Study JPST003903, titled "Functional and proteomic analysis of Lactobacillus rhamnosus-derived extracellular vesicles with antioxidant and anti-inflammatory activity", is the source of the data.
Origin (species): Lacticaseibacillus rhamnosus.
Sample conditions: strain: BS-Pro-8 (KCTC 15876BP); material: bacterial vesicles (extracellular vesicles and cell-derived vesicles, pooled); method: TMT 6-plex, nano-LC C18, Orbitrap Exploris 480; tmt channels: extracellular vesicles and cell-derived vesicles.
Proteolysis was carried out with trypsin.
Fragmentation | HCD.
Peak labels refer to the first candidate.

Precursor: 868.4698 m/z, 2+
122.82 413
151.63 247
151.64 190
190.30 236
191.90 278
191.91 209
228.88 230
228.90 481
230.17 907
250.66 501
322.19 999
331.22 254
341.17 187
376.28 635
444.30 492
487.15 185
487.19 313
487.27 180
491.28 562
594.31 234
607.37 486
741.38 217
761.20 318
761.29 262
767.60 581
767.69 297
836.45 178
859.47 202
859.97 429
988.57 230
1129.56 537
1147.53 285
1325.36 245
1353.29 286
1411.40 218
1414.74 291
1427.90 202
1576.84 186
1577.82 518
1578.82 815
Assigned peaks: 322.19 y2 | 1129.56 y10 | 331.22 b1 | 444.30 b2 | 607.37 b3 | 988.57 b7 | 1414.74 b11 | 230.17 intact tag
Best candidate: [TMT6plex]-TLYPVNAPVDDFR (confidence 0.90)
Chemical formula: C77[13C]4H123N18[15N]O23
Theoretical neutral mass: 1734.9144 Da
Mass error: +6.1 ppm
Backbone bonds with an ion: 5 of 12
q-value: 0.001
Stretches of unproven order: P4-A7, P8-D11, F12-R13